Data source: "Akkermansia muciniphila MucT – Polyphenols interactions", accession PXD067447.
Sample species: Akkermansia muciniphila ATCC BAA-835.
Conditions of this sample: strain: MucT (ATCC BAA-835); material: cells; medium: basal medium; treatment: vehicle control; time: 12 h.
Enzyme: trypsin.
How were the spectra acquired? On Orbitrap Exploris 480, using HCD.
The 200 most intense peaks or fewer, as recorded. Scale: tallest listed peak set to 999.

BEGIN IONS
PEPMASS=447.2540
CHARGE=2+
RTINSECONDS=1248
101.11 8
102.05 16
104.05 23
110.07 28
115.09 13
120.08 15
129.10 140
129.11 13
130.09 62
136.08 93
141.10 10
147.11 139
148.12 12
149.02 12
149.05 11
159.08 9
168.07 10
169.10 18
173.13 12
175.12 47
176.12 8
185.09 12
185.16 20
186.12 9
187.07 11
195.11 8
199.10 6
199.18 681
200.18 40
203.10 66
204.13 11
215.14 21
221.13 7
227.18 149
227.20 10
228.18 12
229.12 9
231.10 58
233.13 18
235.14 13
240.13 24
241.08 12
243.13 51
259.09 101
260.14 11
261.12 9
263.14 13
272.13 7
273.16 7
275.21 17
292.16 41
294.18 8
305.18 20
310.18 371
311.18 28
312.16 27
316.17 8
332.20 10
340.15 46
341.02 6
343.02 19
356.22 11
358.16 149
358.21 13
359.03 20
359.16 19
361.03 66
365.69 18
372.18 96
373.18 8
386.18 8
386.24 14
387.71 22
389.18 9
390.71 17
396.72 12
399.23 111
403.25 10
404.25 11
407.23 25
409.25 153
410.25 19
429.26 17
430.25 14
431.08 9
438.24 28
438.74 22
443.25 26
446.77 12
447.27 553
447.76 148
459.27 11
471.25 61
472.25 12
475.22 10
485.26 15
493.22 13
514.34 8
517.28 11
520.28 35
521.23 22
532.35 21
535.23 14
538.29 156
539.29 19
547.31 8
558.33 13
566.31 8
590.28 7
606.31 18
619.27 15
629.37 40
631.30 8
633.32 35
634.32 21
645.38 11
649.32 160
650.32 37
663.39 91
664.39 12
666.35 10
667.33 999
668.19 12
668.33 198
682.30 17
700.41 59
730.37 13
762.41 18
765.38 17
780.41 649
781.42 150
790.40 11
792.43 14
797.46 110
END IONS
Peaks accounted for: 147.11 y1, 310.18 y2, 409.25 y3, 538.29 y4, 667.33 y5, 780.41 y6, 390.71 y6(2+), 227.18 b2, 356.22 b3, 485.26 b4, 129.10 y1-H2O, 130.09 y1-NH3, 292.16 y2-H2O, 520.28 y4-H2O, 649.32 y5-H2O, 762.41 y6-H2O, 566.31 b5-H2O, 199.18 a2, 215.14 internal LE-CO, 229.12 internal EV, 231.10 internal EE-CO, 235.14 internal VY-CO, 241.08 internal EE-H2O, 243.13 internal LE, 259.09 internal EE, 263.14 internal VY, 340.15 internal EEV-H2O, 358.16 internal EEV, 372.18 internal LEE, 471.25 internal LEEV, 521.23 internal EEVY, 101.11 imm K, 102.05 imm E, 136.08 imm Y, 148.12 y1 iso1, 200.18 a2 iso1, 228.18 b2 iso1, 311.18 y2 iso1, 359.16 internal EEV iso1, 373.18 internal LEE iso1, 410.25 y3 iso1, 472.25 internal LEEV iso1, 539.29 y4 iso1, 650.32 y5-H2O iso1, 668.33 y5 iso1, 781.42 y6 iso1
Possible sequences:
#1 LLEEVYK (confident, 99%)
Monoisotopic mass: 892.4906 Da; Precursor error: +3.2 ppm; Protein match: Glutamine amidotransferase class-II (Amuc_0458, B2UNI4); Residues: 531-537; Species: Akkermansia muciniphila; Stretches of unproven order: none